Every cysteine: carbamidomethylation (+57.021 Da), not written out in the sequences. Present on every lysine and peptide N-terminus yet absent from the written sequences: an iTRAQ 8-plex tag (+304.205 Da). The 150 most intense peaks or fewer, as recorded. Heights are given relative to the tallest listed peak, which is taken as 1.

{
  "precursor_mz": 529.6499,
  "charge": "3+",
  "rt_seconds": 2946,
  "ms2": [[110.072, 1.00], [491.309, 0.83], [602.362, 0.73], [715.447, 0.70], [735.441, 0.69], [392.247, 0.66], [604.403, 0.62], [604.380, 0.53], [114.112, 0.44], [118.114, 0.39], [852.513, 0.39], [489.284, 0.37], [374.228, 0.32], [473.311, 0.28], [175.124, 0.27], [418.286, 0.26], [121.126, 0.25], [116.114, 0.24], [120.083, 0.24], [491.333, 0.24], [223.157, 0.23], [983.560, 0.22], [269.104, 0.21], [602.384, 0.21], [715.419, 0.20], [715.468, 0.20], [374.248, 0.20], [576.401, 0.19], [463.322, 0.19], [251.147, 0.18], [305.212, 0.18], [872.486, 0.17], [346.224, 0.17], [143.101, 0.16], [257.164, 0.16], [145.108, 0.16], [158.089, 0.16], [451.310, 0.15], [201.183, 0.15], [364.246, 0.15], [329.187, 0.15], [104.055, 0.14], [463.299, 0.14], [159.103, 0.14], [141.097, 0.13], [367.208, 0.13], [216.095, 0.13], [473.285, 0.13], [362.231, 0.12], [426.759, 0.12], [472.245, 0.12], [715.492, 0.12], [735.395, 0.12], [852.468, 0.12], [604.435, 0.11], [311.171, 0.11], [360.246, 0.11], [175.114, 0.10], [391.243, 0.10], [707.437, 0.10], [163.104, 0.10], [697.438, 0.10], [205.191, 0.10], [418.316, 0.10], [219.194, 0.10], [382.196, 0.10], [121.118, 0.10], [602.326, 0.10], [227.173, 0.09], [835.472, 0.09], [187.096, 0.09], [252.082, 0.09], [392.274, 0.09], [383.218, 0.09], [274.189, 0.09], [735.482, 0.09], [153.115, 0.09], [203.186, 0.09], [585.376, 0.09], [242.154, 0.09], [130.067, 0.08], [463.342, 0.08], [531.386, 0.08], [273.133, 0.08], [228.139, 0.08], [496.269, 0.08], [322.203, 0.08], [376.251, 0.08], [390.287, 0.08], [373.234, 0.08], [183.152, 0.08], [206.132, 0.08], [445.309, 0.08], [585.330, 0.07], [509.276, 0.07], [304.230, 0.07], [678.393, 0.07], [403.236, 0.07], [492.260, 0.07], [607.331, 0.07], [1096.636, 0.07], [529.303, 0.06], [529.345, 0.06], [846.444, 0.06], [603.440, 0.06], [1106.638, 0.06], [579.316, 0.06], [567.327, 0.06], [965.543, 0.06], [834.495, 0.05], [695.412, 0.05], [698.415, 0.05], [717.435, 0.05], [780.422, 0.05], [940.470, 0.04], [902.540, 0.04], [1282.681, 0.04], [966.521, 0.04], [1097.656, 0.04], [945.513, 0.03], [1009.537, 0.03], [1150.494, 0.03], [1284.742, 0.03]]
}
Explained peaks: 274.189 [y2], 489.284 [y4], 602.362 [y5], 715.447 [y6], 852.513 [y7], 426.759 [y7^2], 983.560 [y8], 1096.636 [y9], 392.247 [b1], 491.309 [b2], 604.403 [b3], 735.441 [b4], 872.486 [b5], 158.089 [y1-17], 257.164 [y2-17], 472.245 [y4-17], 585.330 [y5-17], 697.438 [y6-18], 698.415 [y6-17], 834.495 [y7-18], 835.472 [y7-17], 965.543 [y8-18], 966.521 [y8-17], 473.311 [b2-18], 717.435 [b4-18], 364.246 [a1], 463.322 [a2], 576.401 [a3], 104.055 [imm M], 110.072 [imm H], 305.212 [whole tag], 114.112 [reporter], 116.114 [reporter], 118.114 [reporter], 121.118 [reporter]
Proposed peptides: {"SVIMHLLSQVR": "firm"}
Modified residues: only the fixed ones; Calculated monoisotopic mass: 1585.9281 Da; Precursor error: -0.1 ppm; Bond coverage: 8 of 10; Organism: Felis catus; Observed mass: 1585.928 Da

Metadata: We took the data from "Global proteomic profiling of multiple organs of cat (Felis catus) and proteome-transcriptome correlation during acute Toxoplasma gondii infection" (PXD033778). Organism(s): Felis catus. Recorded for this sample: time: 7 days post-infection. Digested with trypsin. Tandem mass spectra were obtained on TripleTOF 5600.